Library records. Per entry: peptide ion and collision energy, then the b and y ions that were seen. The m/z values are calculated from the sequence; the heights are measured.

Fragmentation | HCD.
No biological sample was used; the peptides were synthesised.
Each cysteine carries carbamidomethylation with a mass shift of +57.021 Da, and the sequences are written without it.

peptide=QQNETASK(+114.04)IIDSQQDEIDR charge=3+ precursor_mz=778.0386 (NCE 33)
175.119|31.0 (y1)
257.124|11.0 (b2)
290.146|12.0 (y2)
371.167|3.0 (b3)
388.183|1.0 (y6(2+))
403.230|13.0 (y3)
500.210|2.0 (b4)
532.273|27.0 (y4)
601.258|3.0 (b5)
647.299|36.0 (y5)
759.327|11.0 (b7)
775.358|37.0 (y6)
787.394|2.0 (y12(2+))
830.910|2.0 (y13(2+))
903.417|18.0 (y7)
916.953|2.0 (y15(2+))
965.443|3.0 (b16(2+))
990.449|72.0 (y8)
1001.465|2.0 (b8)
1079.498|3.0 (b18(2+))
1105.476|100.0 (y9)
1218.560|72.0 (y10)
1331.644|26.0 (y11)
1660.814|2.0 (y13)

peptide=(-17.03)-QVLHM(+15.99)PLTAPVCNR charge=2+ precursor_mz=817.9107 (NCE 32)
175.119|7.0 (y1)
211.108|1.0 (b2)
289.162|2.0 (y2)
461.251|73.0 (b4)
544.284|17.0 (b10(2+))
608.286|27.0 (b5)
645.314|17.0 (y5)
656.318|5.0 (y11(2+))
712.860|2.0 (y12(2+))
716.351|11.0 (y6)
818.423|60.0 (b7)
930.483|5.0 (y8)
1027.535|100.0 (y9)
1174.571|9.0 (y10)

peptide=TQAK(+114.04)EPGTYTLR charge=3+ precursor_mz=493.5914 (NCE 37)
175.119|21.0 (y1)
230.114|35.0 (b2)
272.148|2.0 (b4(2+))
288.203|9.0 (y2)
301.151|8.0 (b3)
389.251|34.0 (y3)
404.222|10.0 (y7(2+))
543.289|4.0 (b4)
552.314|43.0 (y4)
653.362|28.0 (y5)
672.331|3.0 (b5)
710.383|47.0 (y6)
807.436|100.0 (y7)
936.479|21.0 (y8)

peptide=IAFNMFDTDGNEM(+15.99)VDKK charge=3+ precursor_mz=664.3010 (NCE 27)
147.113|10.0 (y1)
185.128|54.0 (b2)
275.208|19.0 (y2)
332.197|6.0 (b3)
390.235|6.0 (y3)
446.240|5.0 (b4)
468.726|7.0 (y8(2+))
489.303|4.0 (y4)
576.764|13.0 (y10(2+))
577.280|10.0 (b5)
634.277|26.0 (y11(2+))
636.339|7.0 (y5)
707.811|58.0 (y12(2+))
765.381|2.0 (y6)
773.332|42.0 (y13(2+))
830.353|59.0 (y14(2+))
879.424|3.0 (y7)
903.887|100.0 (y15(2+))
936.445|16.0 (y8)
939.406|61.0 (y16(2+))
1051.472|6.0 (y9)
1152.520|11.0 (y10)
1267.547|12.0 (y11)
1414.615|9.0 (y12)

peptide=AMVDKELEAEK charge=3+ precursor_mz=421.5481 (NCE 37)
147.113|85.0 (y1)
203.085|37.0 (b2)
276.155|40.0 (y2)
347.193|81.0 (y3)
423.732|34.0 (y7(2+))
476.235|55.0 (y4)
481.245|35.0 (y8(2+))
530.780|9.0 (y9(2+))
589.319|86.0 (y5)
596.300|1.0 (y10(2+))
674.318|6.0 (b6)
718.362|100.0 (y6)
787.402|2.0 (b7)
846.457|41.0 (y7)
961.484|51.0 (y8)
1060.552|5.0 (y9)

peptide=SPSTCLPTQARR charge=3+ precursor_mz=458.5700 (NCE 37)
175.119|26.0 (y1)
185.092|23.0 (b2)
272.124|2.0 (b3)
316.185|2.0 (y5(2+))
364.712|43.0 (y6(2+))
402.257|3.0 (y3)
421.254|18.0 (y7(2+))
501.269|25.0 (y8(2+))
551.793|36.0 (y9(2+))
595.309|100.0 (y10(2+))
600.296|5.0 (b11(2+))
631.363|5.0 (y5)
643.835|6.0 (y11(2+))
728.416|25.0 (y6)
841.500|2.0 (y7)
1001.531|2.0 (y8)

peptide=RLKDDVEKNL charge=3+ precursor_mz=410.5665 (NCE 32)
132.102|38.0 (y1)
199.647|2.0 (b3(2+))
246.145|15.0 (y2)
257.161|56.0 (b4(2+))
270.192|43.0 (b2)
301.679|2.0 (y5(2+))
314.674|96.0 (b5(2+))
364.208|15.0 (b6(2+))
374.240|24.0 (y3)
398.287|43.0 (b3)
428.730|14.0 (b7(2+))
492.777|69.0 (b8(2+))
503.282|36.0 (y4)
513.314|50.0 (b4)
549.799|48.0 (b9(2+))
602.351|11.0 (y5)
628.341|100.0 (b5)
717.378|3.0 (y6)
727.410|23.0 (b6)
832.405|1.0 (y7)
856.452|82.0 (b7)
984.547|5.0 (b8)

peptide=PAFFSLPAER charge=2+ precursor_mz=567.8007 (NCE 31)
169.097|77.0 (b2)
175.119|9.0 (y1)
316.166|40.0 (b3)
375.199|2.0 (y3)
463.234|7.0 (b4)
472.251|51.0 (y4)
550.266|5.0 (b5)
585.336|20.0 (y5)
663.350|2.0 (b6)
672.367|79.0 (y6)
819.436|79.0 (y7)
966.504|100.0 (y8)
1037.542|45.0 (y9)